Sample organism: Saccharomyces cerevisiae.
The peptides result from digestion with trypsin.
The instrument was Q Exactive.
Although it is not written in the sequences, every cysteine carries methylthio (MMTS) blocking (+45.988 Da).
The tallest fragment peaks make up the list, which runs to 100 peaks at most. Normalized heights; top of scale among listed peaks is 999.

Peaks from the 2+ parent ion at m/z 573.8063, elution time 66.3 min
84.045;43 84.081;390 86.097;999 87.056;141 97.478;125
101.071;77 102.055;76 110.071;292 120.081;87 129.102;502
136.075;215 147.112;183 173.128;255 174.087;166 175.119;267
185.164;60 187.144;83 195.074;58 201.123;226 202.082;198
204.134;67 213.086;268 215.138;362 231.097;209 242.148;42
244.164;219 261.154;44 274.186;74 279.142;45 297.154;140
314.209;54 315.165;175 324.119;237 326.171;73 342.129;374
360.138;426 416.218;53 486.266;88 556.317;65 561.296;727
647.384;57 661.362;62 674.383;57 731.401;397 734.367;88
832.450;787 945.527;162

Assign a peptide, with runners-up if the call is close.
NSLTGLPSTTR (prob. 90%)

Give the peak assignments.
86.097 imm L/I; 87.056 a1; 173.128 SL-CO internal; 174.087 a2; 175.119 y1; 187.144 LT-CO internal; 201.123 SL internal; 202.082 b2; 215.138 LT internal; 297.154 b3-H2O; 315.165 b3; 416.218 b4; 561.296 y5; 674.383 y6; 731.401 y7; 832.450 y8; 945.527 y9